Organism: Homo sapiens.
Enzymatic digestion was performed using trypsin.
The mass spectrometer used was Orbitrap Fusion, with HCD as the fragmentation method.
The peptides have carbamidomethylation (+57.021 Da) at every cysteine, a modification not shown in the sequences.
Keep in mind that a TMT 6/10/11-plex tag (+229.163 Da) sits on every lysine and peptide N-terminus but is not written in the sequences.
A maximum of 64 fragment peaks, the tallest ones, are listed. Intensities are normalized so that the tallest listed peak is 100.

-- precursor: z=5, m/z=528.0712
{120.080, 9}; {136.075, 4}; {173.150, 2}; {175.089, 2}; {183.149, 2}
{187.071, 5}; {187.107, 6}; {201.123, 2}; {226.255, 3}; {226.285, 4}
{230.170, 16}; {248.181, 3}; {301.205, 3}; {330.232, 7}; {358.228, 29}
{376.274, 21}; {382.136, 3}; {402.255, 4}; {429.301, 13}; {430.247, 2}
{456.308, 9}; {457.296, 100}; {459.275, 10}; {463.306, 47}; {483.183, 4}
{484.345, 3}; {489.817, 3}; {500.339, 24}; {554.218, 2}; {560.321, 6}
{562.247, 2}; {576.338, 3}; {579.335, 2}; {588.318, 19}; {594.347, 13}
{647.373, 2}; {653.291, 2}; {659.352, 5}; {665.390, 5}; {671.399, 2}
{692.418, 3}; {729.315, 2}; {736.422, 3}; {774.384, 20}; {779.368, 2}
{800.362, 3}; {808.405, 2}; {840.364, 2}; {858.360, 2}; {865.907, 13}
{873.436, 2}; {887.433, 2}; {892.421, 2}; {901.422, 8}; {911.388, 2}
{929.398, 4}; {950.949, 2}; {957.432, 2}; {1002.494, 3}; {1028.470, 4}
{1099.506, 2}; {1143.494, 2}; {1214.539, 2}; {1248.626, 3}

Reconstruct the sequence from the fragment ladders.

The 5+ precursor ion, m/z 528.0712, has neutral mass 2635.320 Da.

The y ions, taken from the C-terminus, build up from water plus a proton (19.018):
y1 376.274: +357.256 = K(+229.16)
y2 463.306: +87.032 = S
y3 594.347: +131.041 = M
y4 665.390: +71.043 = A
y5 736.422: +71.032 = A
Going from the last y ion to the whole peptide (MH+): 1899.90 = a gap (residues unknown)

Starting from a proton (1.007), the b series reads from the N-terminus:
b1 301.205: +300.198 = A with the terminal +229.16
b2 402.255: +101.050 = T
b3 459.275: +57.020 = G
b4 588.318: +129.043 = E
b5 659.352: +71.034 = A
b6 774.384: +115.032 = D
b7 873.436: +99.052 = V
b8 1002.494: +129.058 = E
b10 1248.626: +246.132 = possibly F + V

The complement of y 736.422 lies 652.29 from b 1248.626: a gap (residues unknown)

Together the steps give ATGEADVE[246.132 Da][652.29 Da]AAMSK, with each open stretch written as its mass.

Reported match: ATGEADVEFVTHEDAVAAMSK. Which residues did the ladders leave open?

FV weighs 246.137, for the gap of 246.132.
THEDAV weighs 652.282, for the gap of 652.29.
Whole peptide: calculated 2635.321 Da, measured 2635.320.

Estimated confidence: 99%
Interpreted peaks:
120.080 → imm F
187.071 → int(GE)
201.123 → int(VT)
230.170 → tag ion
301.205 → b1
376.274 → y1
382.136 → int(HED)
402.255 → b2
459.275 → b3
463.306 → y2
483.183 → int(THED)
560.321 → a4
576.338 → y3-H2O
588.318 → b4
594.347 → y3
647.373 → y4-H2O
659.352 → b5
665.390 → y4
736.422 → y5
774.384 → b6
779.368 → y20^3
808.405 → b13^2
865.907 → b14^2
873.436 → b7
892.421 → b15-H2O^2
901.422 → b15^2
950.949 → b16^2
1002.494 → b8
1248.626 → b10